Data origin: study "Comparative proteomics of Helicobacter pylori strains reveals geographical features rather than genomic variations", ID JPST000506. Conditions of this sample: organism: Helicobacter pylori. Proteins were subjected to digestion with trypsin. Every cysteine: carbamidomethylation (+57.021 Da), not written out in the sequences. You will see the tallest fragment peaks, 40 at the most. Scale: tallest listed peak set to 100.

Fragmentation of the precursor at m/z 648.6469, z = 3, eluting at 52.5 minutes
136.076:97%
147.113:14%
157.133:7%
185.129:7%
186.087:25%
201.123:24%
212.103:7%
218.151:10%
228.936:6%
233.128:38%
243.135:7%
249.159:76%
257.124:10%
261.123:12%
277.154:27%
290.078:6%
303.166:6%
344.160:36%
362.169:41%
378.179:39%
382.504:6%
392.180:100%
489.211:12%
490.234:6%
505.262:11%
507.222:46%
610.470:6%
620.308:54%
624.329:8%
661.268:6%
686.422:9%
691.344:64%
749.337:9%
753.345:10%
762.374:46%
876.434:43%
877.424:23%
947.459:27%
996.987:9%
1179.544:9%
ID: LYDIPYTMANAALECAK 99%
Chemical formula: C86H134N20O27S2; Error: +1.0 ppm; Matched intensity: 85%; Bonds covered: 12 of 16; From protein: Orotidine 5'-phosphate decarboxylase (pyrF, P56155); Location: 62-78; Observed mass: 1942.919 Da
What each peak is:
136.076:97% (imm(Y))
147.113:14% (y1)
157.133:7% (internal AL-CO)
185.129:7% (internal AL)
186.087:25% (internal AN)
201.123:24% (y2-NH3)
212.103:7% (n/a)
218.151:10% (y2)
228.936:6% (n/a)
233.128:38% (internal PY-CO)
243.135:7% (internal LE)
249.159:76% (a2)
257.124:10% (internal ANA)
261.123:12% (internal PY)
277.154:27% (b2)
290.078:6% (internal EC)
303.166:6% (n/a)
344.160:36% (internal PYT-H2O)
362.169:41% (internal PYT)
378.179:39% (y3)
382.504:6% (n/a)
392.180:100% (b3)
489.211:12% (y4-H2O)
490.234:6% (n/a)
505.262:11% (b4)
507.222:46% (y4)
610.470:6% (n/a)
620.308:54% (y5)
624.329:8% (n/a)
661.268:6% (n/a)
686.422:9% (n/a)
691.344:64% (y6)
749.337:9% (n/a)
753.345:10% (n/a)
762.374:46% (y7)
876.434:43% (n/a)
877.424:23% (n/a)
947.459:27% (y9)
996.987:9% (n/a)
1179.544:9% (y11)